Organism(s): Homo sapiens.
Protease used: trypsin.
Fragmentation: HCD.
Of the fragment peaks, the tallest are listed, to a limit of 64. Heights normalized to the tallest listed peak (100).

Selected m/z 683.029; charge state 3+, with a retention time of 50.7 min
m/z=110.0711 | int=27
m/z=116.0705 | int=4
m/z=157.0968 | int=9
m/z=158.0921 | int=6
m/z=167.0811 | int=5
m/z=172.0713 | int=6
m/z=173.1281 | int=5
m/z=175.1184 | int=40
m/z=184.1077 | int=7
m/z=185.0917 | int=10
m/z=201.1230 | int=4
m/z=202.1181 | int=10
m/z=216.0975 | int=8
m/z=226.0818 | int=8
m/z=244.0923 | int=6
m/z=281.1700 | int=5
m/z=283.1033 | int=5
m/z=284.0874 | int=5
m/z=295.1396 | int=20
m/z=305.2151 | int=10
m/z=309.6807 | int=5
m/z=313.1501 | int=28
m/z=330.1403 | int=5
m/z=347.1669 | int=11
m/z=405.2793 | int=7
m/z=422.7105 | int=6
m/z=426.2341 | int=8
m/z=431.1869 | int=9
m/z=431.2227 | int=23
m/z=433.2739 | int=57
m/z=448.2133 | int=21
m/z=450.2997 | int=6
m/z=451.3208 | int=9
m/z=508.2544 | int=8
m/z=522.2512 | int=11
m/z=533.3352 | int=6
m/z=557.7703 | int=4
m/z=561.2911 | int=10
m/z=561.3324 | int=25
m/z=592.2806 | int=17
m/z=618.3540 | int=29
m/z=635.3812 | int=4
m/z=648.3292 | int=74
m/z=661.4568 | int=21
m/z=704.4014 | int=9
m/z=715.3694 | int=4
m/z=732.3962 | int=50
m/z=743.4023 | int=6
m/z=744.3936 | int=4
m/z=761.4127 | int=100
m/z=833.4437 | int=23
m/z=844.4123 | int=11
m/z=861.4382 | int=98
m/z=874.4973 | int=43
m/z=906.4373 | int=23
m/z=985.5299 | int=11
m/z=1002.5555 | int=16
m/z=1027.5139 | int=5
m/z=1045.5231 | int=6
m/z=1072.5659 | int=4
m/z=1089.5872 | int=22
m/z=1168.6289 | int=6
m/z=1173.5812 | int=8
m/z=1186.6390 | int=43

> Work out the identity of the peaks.
157.10 (PS-CO internal), 158.09 (y1-NH3+), 167.08 (PS-H2O internal), 172.07 (GN internal), 173.13 (LS-CO internal), 175.12 (y1+), 185.09 (PS internal), 201.12 (LS internal), 216.10 (y4-NH3++), 226.08 (NE-H2O internal), 244.09 (NE internal), 295.14 (PSQ-H2O internal), 305.22 (tag ion), 313.15 (PSQ internal), 330.14 (y3-NH3+), 347.17 (y3+), 405.28 (a1+), 426.23 (PSQI internal), 431.19 (y4-NH3+), 433.27 (b1+), 448.21 (y4+), 533.34 (a2+), 561.33 (b2+), 618.35 (b3+), 648.33 (y6+), 704.40 (a4+), 715.37 (y13++), 732.40 (b4+), 743.40 (y7-H2O+), 744.39 (y7-NH3+), 761.41 (y7+), 833.44 (a5+), 844.41 (b5-NH3+), 861.44 (b5+), 874.50 (y8+), 985.53 (y9-NH3+), 1002.56 (y9+), 1027.51 (b7-H2O+), 1045.52 (b7+), 1072.57 (y10-NH3+), 1089.59 (y10+), 1168.63 (y11-H2O+), 1173.58 (b8+), 1186.64 (y11+)

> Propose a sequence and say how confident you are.
(+304.21)-QQGNEPSQILSLTGDR
Match confidence: 99%